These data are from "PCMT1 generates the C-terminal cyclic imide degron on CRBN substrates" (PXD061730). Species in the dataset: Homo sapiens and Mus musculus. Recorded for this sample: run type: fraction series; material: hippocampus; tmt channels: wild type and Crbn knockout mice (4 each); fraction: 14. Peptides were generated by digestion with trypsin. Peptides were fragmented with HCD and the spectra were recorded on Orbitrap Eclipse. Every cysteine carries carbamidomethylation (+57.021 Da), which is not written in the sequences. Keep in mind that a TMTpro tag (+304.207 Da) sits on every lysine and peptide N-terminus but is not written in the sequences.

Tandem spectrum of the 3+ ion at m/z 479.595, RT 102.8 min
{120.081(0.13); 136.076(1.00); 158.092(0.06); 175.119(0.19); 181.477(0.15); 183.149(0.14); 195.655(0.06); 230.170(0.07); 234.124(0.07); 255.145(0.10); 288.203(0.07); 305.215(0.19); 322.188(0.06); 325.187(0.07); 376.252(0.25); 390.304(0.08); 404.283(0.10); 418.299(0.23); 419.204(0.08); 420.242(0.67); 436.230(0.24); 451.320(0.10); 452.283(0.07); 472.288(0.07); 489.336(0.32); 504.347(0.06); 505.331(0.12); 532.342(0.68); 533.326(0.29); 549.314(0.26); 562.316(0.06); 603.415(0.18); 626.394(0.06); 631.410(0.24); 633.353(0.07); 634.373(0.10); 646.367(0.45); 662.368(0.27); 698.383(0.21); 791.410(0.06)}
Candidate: DLEEPINFR
Assignment confidence: 99%
Formula: C58[13C]7H102N14[15N]2O20; Backbone bonds with an ion: 8 of 8
Fragment assignments: immonium F (120.081), y1-NH3 (158.092), y1 (175.119), cleaved tag (305.215), y2 (322.188), internal PIN (325.187), y3-NH3 (419.204), b1 (420.242), y3 (436.230), a2 (505.331), b2 (533.326), y4 (549.314), a3 (634.373), y5 (646.367), b3 (662.368), b4 (791.410)